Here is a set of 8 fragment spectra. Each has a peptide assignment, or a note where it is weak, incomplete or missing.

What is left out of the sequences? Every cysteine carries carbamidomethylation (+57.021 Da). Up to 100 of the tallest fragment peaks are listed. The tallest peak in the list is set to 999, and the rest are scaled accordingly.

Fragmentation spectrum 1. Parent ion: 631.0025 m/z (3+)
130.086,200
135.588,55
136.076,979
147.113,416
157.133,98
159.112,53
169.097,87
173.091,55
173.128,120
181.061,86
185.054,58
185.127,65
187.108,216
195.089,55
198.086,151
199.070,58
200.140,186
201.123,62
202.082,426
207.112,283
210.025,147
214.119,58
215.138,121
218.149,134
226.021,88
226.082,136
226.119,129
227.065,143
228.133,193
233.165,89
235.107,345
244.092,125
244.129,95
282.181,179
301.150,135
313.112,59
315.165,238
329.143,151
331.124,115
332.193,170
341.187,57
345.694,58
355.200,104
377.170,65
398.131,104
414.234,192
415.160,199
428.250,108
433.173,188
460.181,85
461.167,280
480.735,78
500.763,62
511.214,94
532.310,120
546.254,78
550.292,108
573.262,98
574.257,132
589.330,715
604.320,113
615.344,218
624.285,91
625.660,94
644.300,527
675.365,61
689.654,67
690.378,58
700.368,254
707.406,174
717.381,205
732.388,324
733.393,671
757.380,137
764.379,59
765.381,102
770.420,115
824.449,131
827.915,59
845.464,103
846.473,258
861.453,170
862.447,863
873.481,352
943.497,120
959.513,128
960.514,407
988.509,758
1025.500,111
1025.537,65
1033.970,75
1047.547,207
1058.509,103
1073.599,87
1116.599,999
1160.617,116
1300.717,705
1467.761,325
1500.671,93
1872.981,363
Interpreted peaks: 147.113 y1 +K, 218.149 y2 +A, 332.193 y3 +N, 532.310 y5 +SL, 589.330 y6 +G, 717.381 y7 +Q, 873.481 y9 +GV, 988.509 y10 +D, 1116.599 y11 +K, 615.344 y12++ +I, 1300.717 y13 +A, 707.406 y14++ +I, 824.449 y16++ +SF, 244.092 b2 +QD, 331.124 b3 +S, 130.086 y1-NH3, 200.140 y2-H2O, 201.123 y2-NH3, 315.165 y3-NH3, 428.250 y4-NH3, 700.368 y7-NH3, 550.292 y11-NH3++, 226.082 b2-H2O, 227.065 b2-NH3, 313.112 b3-H2O, 460.181 b4-H2O, 461.167 b4-NH3, 573.262 b5-H2O, 574.257 b5-NH3, 644.300 b6-H2O, 757.380 b7-H2O, 500.763 b9-H2O++, 1058.509 b10-NH3, 157.133 int IA-CO, 185.127 int IA, 207.112 int SF-CO, 228.133 int VQ, 235.107 int SF, 244.129 int KD, 301.150 int KDG, 414.234 int IKDG
Match: QDSFIAIKDGVQGSLNAK
Est. probability: 99%
Not ruled out: none close
Share of listed intensity explained: 50%; Backbone bonds with an ion: 14 of 17; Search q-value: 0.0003; Order not shown by the fragments: Q1-D2, G10-V11, S14-L15

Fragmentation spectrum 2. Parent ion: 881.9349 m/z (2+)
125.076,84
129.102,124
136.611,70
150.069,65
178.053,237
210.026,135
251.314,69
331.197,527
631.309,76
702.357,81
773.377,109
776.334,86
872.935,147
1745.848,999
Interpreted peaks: 331.197 y3 +PSK, 631.309 y7, 773.377 y9 +AA, 129.102 y1-H2O, 872.935 precursor-H2O++
Match: QAEGYKDVVAAAGGDPSK
Est. probability: 60%
Not ruled out: none close

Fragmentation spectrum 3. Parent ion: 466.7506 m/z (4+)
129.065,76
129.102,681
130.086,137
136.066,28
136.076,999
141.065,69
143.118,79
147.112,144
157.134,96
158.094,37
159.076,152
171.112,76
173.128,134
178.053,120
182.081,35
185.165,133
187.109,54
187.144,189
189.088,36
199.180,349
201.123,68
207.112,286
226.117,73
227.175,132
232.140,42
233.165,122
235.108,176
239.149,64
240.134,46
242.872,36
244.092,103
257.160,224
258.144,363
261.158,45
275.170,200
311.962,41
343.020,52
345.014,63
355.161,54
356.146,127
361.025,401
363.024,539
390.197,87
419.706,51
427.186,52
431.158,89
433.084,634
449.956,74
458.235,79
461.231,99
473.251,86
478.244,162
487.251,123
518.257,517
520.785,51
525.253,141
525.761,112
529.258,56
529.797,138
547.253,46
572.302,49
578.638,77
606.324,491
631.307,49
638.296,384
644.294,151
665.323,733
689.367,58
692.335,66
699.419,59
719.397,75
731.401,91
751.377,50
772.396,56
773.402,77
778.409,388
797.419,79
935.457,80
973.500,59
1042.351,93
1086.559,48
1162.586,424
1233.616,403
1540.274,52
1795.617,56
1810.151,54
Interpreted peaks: 147.112 y1 +K, 275.170 y2 +Q, 390.197 y3 +D, 461.231 y4 +A, 518.257 y5 +G, 665.323 y6 +F, 778.409 y7 +I, 689.367 y12++, 171.112 b2 +LG, 487.251 b5 +TSQ, 1086.559 b10, 129.102 y1-H2O, 130.086 y1-NH3, 257.160 y2-H2O, 258.144 y2-NH3, 143.118 a2, 244.092 int GAD
Match: LGTSQKEDKVIFGADQK
Est. probability: 99%
Not ruled out: none close
Share of listed intensity explained: 30%; Backbone bonds with an ion: 9 of 16; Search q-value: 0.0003; Order not shown by the fragments: L1-G2, T3-Q5, K6-V10

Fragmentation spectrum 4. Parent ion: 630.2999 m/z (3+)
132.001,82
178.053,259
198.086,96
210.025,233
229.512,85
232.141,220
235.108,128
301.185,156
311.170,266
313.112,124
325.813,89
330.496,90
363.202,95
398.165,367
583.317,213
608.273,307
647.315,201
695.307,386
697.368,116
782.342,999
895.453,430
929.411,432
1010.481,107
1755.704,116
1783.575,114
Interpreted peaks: 398.165 y6++, 895.453 b7
Match: TIFERFTQAEECTTR
Est. probability: 60%
Not ruled out: none close

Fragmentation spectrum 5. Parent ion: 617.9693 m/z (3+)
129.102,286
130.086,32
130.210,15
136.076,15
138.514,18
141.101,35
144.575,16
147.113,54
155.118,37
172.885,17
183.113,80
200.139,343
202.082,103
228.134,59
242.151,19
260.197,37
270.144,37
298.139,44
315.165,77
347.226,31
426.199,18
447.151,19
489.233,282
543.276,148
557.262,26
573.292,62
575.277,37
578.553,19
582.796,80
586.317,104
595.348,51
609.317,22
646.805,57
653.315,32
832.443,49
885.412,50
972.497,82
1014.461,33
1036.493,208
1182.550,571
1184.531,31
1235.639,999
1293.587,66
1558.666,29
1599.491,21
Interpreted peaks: 147.113 y1 +K, 885.412 y8, 1014.461 y9 +E, 1182.550 y11 +PA, 228.134 b2 +NL, 315.165 b3 +S, 129.102 y1-H2O, 130.086 y1-NH3, 1293.587 y12-NH3, 646.805 y12-H2O++, 298.139 b3-NH3, 200.139 a2, 426.199 int QPAE
Match: NLSNLQPAEGSTHNQNK
Est. probability: 90%
Not ruled out: none close
Share of listed intensity explained: 38%; Backbone bonds with an ion: 6 of 16; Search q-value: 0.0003; Order not shown by the fragments: N1-L2, N4-Q6, P7-A8, G10-N16

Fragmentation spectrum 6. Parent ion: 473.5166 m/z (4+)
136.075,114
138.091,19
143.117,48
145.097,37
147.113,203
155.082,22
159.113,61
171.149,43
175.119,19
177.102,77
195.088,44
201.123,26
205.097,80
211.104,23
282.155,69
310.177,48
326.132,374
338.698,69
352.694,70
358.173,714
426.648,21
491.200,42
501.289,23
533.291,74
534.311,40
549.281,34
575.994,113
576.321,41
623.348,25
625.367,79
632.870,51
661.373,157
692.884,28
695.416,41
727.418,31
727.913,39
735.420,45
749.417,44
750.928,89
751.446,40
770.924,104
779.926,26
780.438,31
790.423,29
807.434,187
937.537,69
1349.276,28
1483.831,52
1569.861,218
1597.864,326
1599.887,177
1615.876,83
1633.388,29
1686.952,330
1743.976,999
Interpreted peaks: 147.113 y1 +K, 807.434 y6, 623.348 y10++, 750.928 y12++ +VR, 1686.952 y14 +SV, 1743.976 y15 +G, 205.097 b2 +FG, 1615.876 b14, 692.884 y11-NH3++, 1483.831 y12-NH3, 177.102 a2
Match: FGSVVRPVLELRDFEK
Est. probability: 90%
Not ruled out: none close
Share of listed intensity explained: 36%; Backbone bonds with an ion: 7 of 15; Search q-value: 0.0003; Order not shown by the fragments: S3-V4, V5-R6, P7-E10, L11-F14

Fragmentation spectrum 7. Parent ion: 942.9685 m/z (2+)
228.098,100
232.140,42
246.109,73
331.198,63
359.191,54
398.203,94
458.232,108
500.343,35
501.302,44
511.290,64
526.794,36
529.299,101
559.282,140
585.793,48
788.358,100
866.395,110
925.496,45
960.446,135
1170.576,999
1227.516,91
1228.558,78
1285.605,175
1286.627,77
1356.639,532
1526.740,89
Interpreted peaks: 232.140 y2 +GR, 458.232 y4 +PE, 559.282 y5 +T, 788.358 y7 +ND, 960.446 y9 +AT, 1170.576 y11 +PI, 585.793 y11++, 1285.605 y12 +D, 1356.639 y13 +A, 1526.740 y15 +GI, 246.109 b3 +TSG, 359.191 b4 +L, 529.299 b6 +GI, 925.496 b10, 228.098 b3-H2O, 398.203 b5-H2O, 511.290 b6-H2O, 331.198 a4, 501.302 a6
Match: TSGLGIADPIATNDTPEGR
Est. probability: 99%
Not ruled out: none close
Share of listed intensity explained: 88%; Backbone bonds with an ion: 10 of 18; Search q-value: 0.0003; Order not shown by the fragments: T1-G3, G5-I6, P9-I10, A11-T12, N13-D14, P16-E17, G18-R19

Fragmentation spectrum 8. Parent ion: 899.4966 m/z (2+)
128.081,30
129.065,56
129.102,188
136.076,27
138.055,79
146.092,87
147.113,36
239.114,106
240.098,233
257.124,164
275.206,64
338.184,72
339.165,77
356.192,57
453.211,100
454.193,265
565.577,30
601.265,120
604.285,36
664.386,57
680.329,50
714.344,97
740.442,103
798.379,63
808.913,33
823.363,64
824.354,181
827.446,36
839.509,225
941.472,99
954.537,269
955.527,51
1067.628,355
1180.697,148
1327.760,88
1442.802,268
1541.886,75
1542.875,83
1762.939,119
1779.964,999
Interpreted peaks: 147.113 y1 +K, 275.206 y2 +K, 740.442 y6, 839.509 y7 +V, 954.537 y8 +D, 1067.628 y9 +L, 1180.697 y10 +L, 1327.760 y11 +F, 664.386 y11++, 1442.802 y12 +D, 1541.886 y13 +V, 257.124 b2 +QQ, 356.192 b3 +V, 129.102 y1-H2O, 239.114 b2-H2O, 240.098 b2-NH3, 338.184 b3-H2O, 339.165 b3-NH3, 453.211 b4-H2O, 454.193 b4-NH3, 601.265 b5-NH3, 714.344 b6-NH3, 941.472 b8-H2O
Match: QQVDFLLDVHNTIKK
Est. probability: 99%
Not ruled out: none close
Share of listed intensity explained: 62%; Backbone bonds with an ion: 10 of 14; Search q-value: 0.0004; Order not shown by the fragments: H10-I13

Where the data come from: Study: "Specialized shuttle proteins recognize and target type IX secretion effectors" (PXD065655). Organism: Flavobacterium johnsoniae. The study asks which PorP/SprF-like shuttle proteins recognize Type B C-terminal domains (CTDs) of type IX secretion substrates in Flavobacterium johnsoniae. Strains producing sfGFP fused to various CTDs, or periplasmic sfGFP as a control, were cross-linked and anti-GFP pull-downs were analysed by label-free quantitative proteomics, with three biological replicates each injected three times. For digestion, trypsin was used. Instrument used: Q Exactive Plus. Multiply charged fragments may be listed at their singly charged m/z, since the data were charge-deconvoluted.